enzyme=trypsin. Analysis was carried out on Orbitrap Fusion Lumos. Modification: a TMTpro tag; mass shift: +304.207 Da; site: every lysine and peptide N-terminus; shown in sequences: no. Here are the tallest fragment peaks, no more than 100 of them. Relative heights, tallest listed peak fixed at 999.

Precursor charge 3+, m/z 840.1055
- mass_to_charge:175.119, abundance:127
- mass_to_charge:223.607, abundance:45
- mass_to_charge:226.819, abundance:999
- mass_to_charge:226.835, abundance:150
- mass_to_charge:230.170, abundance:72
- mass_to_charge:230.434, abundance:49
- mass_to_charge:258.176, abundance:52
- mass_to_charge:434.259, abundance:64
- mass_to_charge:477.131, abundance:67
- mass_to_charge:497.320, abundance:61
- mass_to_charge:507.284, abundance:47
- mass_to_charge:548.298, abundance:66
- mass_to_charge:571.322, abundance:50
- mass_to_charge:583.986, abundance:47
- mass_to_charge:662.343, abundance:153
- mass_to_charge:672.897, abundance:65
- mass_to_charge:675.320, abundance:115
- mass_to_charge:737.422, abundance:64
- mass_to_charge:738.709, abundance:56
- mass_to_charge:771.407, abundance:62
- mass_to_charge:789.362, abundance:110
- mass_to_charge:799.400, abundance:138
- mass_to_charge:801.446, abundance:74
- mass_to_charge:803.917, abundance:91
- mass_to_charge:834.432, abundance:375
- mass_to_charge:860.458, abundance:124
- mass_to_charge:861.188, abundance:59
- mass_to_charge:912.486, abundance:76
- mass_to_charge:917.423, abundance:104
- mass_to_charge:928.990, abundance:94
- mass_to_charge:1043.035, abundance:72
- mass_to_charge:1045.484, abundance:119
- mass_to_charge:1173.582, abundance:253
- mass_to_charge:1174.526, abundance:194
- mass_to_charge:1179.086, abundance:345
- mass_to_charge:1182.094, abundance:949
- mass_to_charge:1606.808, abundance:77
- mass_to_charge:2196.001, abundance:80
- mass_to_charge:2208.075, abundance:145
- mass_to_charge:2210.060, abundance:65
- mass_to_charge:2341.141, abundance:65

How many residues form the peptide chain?
15 residues long.

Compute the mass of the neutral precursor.
2517.295 Da, the result of (m/z minus 1.00728) times 3.

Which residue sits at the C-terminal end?
Arginine (R).

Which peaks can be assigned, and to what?
m/z 175.119: y1
m/z 675.320: y5
m/z 789.362: y6
m/z 917.423: y7
m/z 1045.484: y8
m/z 1174.526: y9
m/z 1606.808: y10
m/z 803.917: y10++
m/z 860.458: y11++
m/z 928.990: y12++
m/z 1043.035: y14++
m/z 434.259: b1
m/z 548.298: b2
m/z 662.343: b3
m/z 799.400: b4
m/z 912.486: b5
m/z 672.897: b6++
m/z 737.422: b7++
m/z 801.446: b8++
m/z 771.407: a4
m/z 834.432: parent-NH3+++

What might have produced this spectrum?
{"ENNHLKEQQNGWQER": "99%"}

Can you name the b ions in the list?
b1, b2, b3, b4, b5, b6, b7 and b8.

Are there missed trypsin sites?
1 skipped, after K6.

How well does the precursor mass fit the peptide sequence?
Theoretical m/z = 840.1063, thus error = -0.9 ppm.